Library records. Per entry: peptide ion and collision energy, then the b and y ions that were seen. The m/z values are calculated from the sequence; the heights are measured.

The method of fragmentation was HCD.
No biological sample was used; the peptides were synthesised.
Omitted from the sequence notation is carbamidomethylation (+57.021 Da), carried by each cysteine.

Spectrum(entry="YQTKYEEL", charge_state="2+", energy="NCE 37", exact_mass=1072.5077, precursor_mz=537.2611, mz_values=np.array([132.102, 261.145, 292.129, 341.176, 390.187, 407.193, 521.272, 553.250, 681.345, 684.335, 782.393, 813.378, 942.420]), intensity_values=np.array([100, 14, 74, 23, 4, 5, 9, 11, 21, 14, 28, 12, 4]), annotation=["y1", "y2", "b2", "y5^2", "y3", "b6^2", "b4", "y4", "y5", "b5", "y6", "b6", "b7"])

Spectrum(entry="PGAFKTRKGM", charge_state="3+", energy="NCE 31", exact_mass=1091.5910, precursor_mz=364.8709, mz_values=np.array([150.058, 155.081, 207.080, 226.119, 296.665, 335.175, 360.713, 373.187, 379.719, 434.247, 443.767, 469.766, 472.277, 491.276, 498.276, 592.324, 720.419, 867.487]), intensity_values=np.array([8, 15, 3, 16, 2, 6, 18, 2, 2, 38, 2, 16, 4, 11, 100, 59, 34, 14]), annotation=["y1", "b2", "y2", "b3", "y5^2", "y3", "y6^2", "b4", "b7^2", "y7^2", "b8^2", "y8^2", "b9^2", "y4", "y9^2", "y5", "y6", "y7"])

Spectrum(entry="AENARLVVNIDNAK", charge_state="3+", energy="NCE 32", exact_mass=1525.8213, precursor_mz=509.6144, mz_values=np.array([147.113, 201.087, 218.150, 271.638, 315.130, 328.180, 332.193, 377.714, 447.220, 542.268, 560.304, 571.338, 606.857, 655.352, 663.878, 674.347, 728.399, 754.421, 773.415, 853.489, 872.484, 967.532, 985.568]), intensity_values=np.array([13, 27, 11, 9, 2, 5, 21, 2, 33, 17, 22, 4, 15, 51, 100, 49, 18, 48, 24, 12, 1, 9, 1]), annotation=["y1", "b2", "y2", "b5^2", "b3", "b6^2", "y3", "b7^2", "y4", "b5", "y5", "y10^2", "y11^2", "b6", "y12^2", "y6", "y13^2", "b7", "y7", "b8", "y8", "b9", "y9"])

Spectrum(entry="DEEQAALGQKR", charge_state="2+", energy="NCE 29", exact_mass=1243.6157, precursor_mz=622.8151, mz_values=np.array([175.119, 245.077, 303.214, 336.711, 372.230, 374.119, 431.272, 436.259, 488.294, 500.780, 502.178, 565.302, 573.215, 601.378, 644.252, 672.415, 743.452, 757.336, 814.358, 871.511, 1000.553]), intensity_values=np.array([18, 55, 9, 2, 6, 31, 6, 19, 73, 46, 18, 29, 25, 63, 17, 100, 97, 6, 1, 37, 18]), annotation=["y1", "b2", "y2", "y6^2", "y7^2", "b3", "y3", "y8^2", "y4", "y9^2", "b4", "y10^2", "b5", "y5", "b6", "y6", "y7", "b7", "b8", "y8", "y9"])

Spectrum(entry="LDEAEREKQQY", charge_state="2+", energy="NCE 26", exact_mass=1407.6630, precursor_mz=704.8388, mz_values=np.array([182.081, 229.118, 310.140, 358.161, 429.198, 438.198, 526.262, 550.273, 566.293, 590.783, 614.302, 648.297, 695.336, 714.342, 843.384, 851.437, 971.479, 980.480, 1051.517, 1099.538, 1180.559]), intensity_values=np.array([6, 16, 30, 10, 5, 12, 17, 17, 9, 94, 100, 25, 5, 11, 16, 8, 59, 7, 9, 62, 8]), annotation=["y1", "b2", "y2", "b3", "b4", "y3", "y8^2", "b9^2", "y4", "y9^2", "b10^2", "y10^2", "y5", "b6", "b7", "y6", "b8", "y7", "y8", "b9", "y9"])